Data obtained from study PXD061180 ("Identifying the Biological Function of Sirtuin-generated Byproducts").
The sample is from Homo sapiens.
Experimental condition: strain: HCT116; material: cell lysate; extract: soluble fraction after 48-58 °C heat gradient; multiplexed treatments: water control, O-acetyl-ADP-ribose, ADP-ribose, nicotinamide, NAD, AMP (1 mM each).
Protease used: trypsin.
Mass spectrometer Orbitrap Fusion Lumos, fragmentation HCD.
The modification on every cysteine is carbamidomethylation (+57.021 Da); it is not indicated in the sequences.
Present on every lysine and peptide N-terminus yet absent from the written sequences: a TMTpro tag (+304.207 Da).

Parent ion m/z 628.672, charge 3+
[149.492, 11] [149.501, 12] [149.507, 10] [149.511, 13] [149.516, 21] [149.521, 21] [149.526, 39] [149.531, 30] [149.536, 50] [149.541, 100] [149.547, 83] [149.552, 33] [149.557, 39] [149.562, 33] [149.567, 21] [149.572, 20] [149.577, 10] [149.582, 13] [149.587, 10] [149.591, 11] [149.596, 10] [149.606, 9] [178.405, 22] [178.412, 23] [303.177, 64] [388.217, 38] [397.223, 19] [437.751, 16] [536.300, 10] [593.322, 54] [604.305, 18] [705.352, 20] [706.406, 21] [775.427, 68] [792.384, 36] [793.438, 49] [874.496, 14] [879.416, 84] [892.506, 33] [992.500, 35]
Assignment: SGSGISVISSTSVDQR
Confidence in the match: secure
Formula: C71[13C]7H135N21[15N]2O30 | Theoretical neutral mass: 1882.9921 Da | Matched intensity: 41% | Bond coverage: 10 of 15 | Organism: Homo sapiens | Measured neutral mass: 1882.994 Da | Residues whose order the peaks leave open: S1-S3, S12-D14, Q15-R16
Ion assignments: 303.177 -> y2, 536.300 -> b3, 593.322 -> b4, 604.305 -> y5, 705.352 -> y6, 706.406 -> b5, 775.427 -> b6-H2O, 792.384 -> y7, 793.438 -> b6, 874.496 -> b7-H2O, 879.416 -> y8, 892.506 -> b7, 992.500 -> y9